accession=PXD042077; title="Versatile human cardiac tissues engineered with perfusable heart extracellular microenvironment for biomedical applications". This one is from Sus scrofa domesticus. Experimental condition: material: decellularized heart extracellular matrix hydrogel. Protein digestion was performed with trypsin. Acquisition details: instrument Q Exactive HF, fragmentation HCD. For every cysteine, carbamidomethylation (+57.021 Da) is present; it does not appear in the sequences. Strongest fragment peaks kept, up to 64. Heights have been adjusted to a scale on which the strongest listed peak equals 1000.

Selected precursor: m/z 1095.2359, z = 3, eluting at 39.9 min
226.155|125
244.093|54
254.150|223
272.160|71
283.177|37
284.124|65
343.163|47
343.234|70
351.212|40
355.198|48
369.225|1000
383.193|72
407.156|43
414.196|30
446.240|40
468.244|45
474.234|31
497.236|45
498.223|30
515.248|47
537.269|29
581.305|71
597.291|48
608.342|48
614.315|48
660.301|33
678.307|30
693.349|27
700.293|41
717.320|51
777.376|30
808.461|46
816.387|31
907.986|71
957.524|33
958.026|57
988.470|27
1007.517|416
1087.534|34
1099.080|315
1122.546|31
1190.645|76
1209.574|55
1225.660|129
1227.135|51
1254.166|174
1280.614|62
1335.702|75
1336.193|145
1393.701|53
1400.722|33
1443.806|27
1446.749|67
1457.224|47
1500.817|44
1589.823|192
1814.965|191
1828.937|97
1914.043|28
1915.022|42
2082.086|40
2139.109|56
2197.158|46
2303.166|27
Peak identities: y3 369.225; y5 581.305; y9 1007.517; y10 1122.546; y11 1209.574; y12 1280.614; y13 1393.701; y15 1589.823; y17 1814.965; y17^2 907.986; y18 1914.043; y18^2 957.524; y21 2197.158; y21^2 1099.080; y24^2 1225.660; y25^2 1254.166; y26^2 1335.702; y28^2 1457.224; b3 272.160; b6 614.315; b7 777.376; b10 988.470; b11 1087.534; b28^2 1400.722; y3-H2O 351.212; y20-H2O 2082.086; b3-H2O 254.150; b5-NH3 468.244; b6-NH3 597.291; b8-H2O 816.387; internal PK 226.155; internal NE 244.093; internal PAD 284.124; internal VNE 343.163; internal VPAD 383.193; internal NEY 407.156; internal AVNE 414.196; internal PGVPAD 537.269; internal PADVPK 608.342; y18^2 13C 958.026; y26^2 13C 1336.193
Possible peptides:
1. VTAVNEYGPGVPADVPKPVLASDPLSEPDPPR 99%
Theoretical neutral mass: 3282.6772 Da; Bonds covered: 18 of 31; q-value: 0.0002; Order not shown by the fragments: V1-A3, N5-E6, P9-G10, P12-D14, P16-K17, P18-V19, P24-E27, P30-R32